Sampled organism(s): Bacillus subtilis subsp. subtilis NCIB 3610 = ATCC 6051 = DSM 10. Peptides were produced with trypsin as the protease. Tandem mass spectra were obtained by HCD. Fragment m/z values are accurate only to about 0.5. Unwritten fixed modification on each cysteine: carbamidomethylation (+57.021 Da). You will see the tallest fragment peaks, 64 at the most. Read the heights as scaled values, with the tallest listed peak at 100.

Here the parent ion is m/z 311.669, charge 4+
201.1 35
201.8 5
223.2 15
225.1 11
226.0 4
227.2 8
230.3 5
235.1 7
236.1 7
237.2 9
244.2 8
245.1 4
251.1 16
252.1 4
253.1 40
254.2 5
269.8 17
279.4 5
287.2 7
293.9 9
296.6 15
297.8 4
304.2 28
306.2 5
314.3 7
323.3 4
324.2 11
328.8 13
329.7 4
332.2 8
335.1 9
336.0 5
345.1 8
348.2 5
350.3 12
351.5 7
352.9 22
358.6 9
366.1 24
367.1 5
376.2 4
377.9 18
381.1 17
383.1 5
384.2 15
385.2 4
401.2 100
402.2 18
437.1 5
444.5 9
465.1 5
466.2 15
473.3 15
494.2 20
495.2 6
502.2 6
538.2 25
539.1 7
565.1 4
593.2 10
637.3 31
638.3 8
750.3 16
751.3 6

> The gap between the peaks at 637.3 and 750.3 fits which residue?
The residue mass of leucine or isoleucine (L/I) is 113.1, which matches the gap of 113.0.

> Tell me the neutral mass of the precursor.
First m/z − 1.00728, then × 4: 1242.647 Da.

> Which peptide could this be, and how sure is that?
IGADHIVHPER
Confidence in the match: 99%
Alternatives: none found

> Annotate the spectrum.
401.2 y3 +PER; 201.1 y3(2+); 538.2 y4 +H; 269.8 y4(2+); 637.3 y5 +V; 750.3 y6 +I; 444.5 y7(2+) +H; 494.2 b5; 383.1 y3-18; 384.2 y3-17; 304.2 y2 or b6(2+); 385.2 y3-17 iso1; 402.2 y3 iso1; 495.2 b5 iso1; 539.1 y4 iso1; 638.3 y5 iso1; 751.3 y6 iso1